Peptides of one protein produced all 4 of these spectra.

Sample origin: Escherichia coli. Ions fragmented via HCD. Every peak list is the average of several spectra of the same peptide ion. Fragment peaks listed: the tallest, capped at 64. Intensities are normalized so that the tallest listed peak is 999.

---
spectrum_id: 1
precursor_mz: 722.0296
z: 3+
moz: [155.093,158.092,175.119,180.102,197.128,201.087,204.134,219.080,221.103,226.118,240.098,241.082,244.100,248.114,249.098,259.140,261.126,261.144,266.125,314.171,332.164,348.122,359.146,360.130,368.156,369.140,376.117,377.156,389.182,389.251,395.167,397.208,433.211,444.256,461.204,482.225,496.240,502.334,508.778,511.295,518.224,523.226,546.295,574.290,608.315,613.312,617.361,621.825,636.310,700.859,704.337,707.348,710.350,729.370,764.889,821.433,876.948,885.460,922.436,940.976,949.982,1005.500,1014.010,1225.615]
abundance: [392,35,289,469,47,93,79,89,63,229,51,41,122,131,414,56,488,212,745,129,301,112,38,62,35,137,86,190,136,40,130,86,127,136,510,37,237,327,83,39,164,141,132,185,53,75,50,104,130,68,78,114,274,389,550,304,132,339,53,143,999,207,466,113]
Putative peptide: HQEQLAGGTPEENRDILTR
Certainty: 99%
Annotated peaks: 175.119 is y1 | 389.251 is y3 | 502.334 is y4 | 617.361 is y5 | 444.256 is y7(2+) | 508.778 is y8(2+) | 621.825 is y10(2+) | 700.859 is y12(2+) | 729.370 is y13(2+) | 764.889 is y14(2+) | 821.433 is y15(2+) | 885.460 is y16(2+) | 949.982 is y17(2+) | 1014.010 is y18(2+) | 266.125 is b2 | 395.167 is b3 | 523.226 is b4 | 636.310 is b5 | 707.348 is b6 | 922.436 is b9 | 158.092 is y1-NH3 | 259.140 is y2-NH3 | 1225.615 is y10-NH3 | 613.312 is y10-NH3(2+) | 876.948 is y16-NH3(2+) | 940.976 is y17-H2O(2+) | 1005.500 is y18-NH3(2+) | 248.114 is b2-H2O | 249.098 is b2-NH3 | 377.156 is b3-H2O | 608.315 is a5

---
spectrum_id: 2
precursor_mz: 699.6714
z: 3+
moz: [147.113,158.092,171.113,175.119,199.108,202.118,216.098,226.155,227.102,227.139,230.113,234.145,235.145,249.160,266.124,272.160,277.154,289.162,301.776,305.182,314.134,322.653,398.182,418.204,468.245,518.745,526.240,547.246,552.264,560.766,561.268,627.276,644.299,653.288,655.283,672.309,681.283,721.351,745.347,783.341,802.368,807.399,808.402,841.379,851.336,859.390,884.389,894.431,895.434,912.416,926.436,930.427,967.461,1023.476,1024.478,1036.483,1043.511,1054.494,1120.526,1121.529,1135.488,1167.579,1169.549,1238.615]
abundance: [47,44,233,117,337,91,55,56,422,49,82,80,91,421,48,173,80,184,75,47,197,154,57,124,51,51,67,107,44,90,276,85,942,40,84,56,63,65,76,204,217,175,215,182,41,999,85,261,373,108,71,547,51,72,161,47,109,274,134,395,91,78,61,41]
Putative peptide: GLTPYHQEQLAGGTPEENR
Certainty: 99%
Annotated peaks: 175.119 is y1 | 289.162 is y2 | 418.204 is y3 | 547.246 is y4 | 644.299 is y5 | 322.653 is y5(2+) | 745.347 is y6 | 802.368 is y7 | 859.390 is y8 | 930.427 is y9 | 1043.511 is y10 | 171.113 is b2 | 272.160 is b3 | 926.436 is b8 | 1054.494 is b9 | 1167.579 is b10 | 1238.615 is b11 | 158.092 is y1-NH3 | 627.276 is y5-NH3 | 841.379 is y8-H2O | 912.416 is y9-H2O | 1036.483 is b9-H2O | 518.745 is b9-H2O(2+) | 199.108 is internal TP | 216.098 is internal GGT | 227.102 is internal PE | 266.124 is internal HQ | 398.182 is internal PYH | 526.240 is internal PYHQ | 655.283 is internal PYHQE | 783.341 is internal PYHQEQ

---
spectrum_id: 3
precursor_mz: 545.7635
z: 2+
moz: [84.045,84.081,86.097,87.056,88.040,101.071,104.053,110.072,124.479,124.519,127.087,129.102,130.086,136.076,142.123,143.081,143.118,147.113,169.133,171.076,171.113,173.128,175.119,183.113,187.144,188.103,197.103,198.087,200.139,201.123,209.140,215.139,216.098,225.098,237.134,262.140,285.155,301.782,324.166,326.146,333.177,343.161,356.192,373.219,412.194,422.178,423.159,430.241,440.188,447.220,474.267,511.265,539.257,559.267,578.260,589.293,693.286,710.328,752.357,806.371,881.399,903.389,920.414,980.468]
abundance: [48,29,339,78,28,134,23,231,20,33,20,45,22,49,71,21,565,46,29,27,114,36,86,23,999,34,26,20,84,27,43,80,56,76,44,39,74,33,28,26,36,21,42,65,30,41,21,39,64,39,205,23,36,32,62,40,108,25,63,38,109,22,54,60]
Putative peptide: GINLDMNADK
Certainty: 99%
Annotated peaks: 147.113 is y1 | 262.140 is y2 | 333.177 is y3 | 447.220 is y4 | 578.260 is y5 | 693.286 is y6 | 806.371 is y7 | 920.414 is y8 | 171.113 is b2 | 285.155 is b3 | 129.102 is y1-H2O | 130.086 is y1-NH3 | 903.389 is y8-NH3 | 143.118 is a2 | 343.161 is internal NLD | 84.081 is Imm-K-NH3 | 86.097 is Imm-L/I | 87.056 is Imm-N | 88.040 is Imm-D | 104.053 is Imm-M

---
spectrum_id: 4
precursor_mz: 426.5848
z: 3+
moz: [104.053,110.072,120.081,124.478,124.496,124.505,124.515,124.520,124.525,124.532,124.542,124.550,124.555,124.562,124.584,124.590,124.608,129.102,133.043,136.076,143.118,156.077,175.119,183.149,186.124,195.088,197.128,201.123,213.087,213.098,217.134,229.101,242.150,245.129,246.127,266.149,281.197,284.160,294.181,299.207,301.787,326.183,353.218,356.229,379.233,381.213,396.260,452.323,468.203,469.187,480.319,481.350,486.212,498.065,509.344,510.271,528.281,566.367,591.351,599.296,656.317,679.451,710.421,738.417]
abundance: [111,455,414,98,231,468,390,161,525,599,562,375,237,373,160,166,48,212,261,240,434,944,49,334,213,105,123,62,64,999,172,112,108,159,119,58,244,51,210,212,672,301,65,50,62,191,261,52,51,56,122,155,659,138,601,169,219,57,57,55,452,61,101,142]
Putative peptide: GKLPIIGIC(+57.02)LGH
Certainty: 99%
Annotated peaks: 156.077 is y1 | 213.098 is y2 | 326.183 is y3 | 486.212 is y4 | 599.296 is y5 | 656.317 is y6 | 186.124 is b2 | 299.207 is b3 | 396.260 is b4 | 509.344 is b5 | 679.451 is b7 | 195.088 is y2-H2O | 468.203 is y4-H2O | 281.197 is b3-H2O | 379.233 is b4-NH3 | 481.350 is a5 | 452.323 is internal KLPI | 110.072 is Imm-H | 133.043 is Imm-C(cam)

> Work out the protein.
Bifunctional protein TrpGD (trpGD, P00904).

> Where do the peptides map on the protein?
GKLPIIGICLGH (76-87), GINLDMNADK (326-335), GLTPYHQEQLAGGTPEENR (451-469), HQEQLAGGTPEENRDILTR (456-474).

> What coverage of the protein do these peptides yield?
46 out of 531 residues (9%).